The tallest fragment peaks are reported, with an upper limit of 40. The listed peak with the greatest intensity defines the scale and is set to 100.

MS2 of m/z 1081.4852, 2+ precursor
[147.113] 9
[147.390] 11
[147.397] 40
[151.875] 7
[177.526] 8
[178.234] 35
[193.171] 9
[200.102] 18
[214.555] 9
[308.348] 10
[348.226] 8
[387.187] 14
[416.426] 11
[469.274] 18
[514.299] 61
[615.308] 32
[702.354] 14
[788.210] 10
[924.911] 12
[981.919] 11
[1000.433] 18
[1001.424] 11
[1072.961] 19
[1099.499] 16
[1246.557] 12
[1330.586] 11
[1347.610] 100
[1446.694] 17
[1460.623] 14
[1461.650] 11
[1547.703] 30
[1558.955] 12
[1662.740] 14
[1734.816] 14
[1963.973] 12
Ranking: {"AQDNADTVTFVFESPNQEK, carrying a sodium ion in place of a proton (+21.982 Da) at an undetermined site": "90%"}
Measured neutral mass: 2160.956 Da
Fragment annotation: 1347.610 y11 | 615.308 y5 | 1072.961 prec-NH3²⁺ | 200.102 b2 | 1000.433 y8 | 1446.694 y12 | 1099.499 y9 | 1460.623 b13 | 702.354 y6 | 1662.740 y14 | 387.187 y3-NH3 | 1246.557 y10 | 1330.586 y11-NH3 | 981.919 y17²⁺ | 147.113 y1

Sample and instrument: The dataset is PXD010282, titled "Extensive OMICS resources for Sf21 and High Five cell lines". Species listed for the study: Spodoptera frugiperda and Trichoplusia ni. Sample conditions: strain: High Five; material: cells; extract: tryptic peptides, high pH reversed-phase prefractionated; method: MaxQuant Andromeda peak list, HCD FTMS. The protein sample was treated with trypsin for digestion. Fragment m/z values are singly charged equivalents where a charge could be assigned, and as recorded otherwise.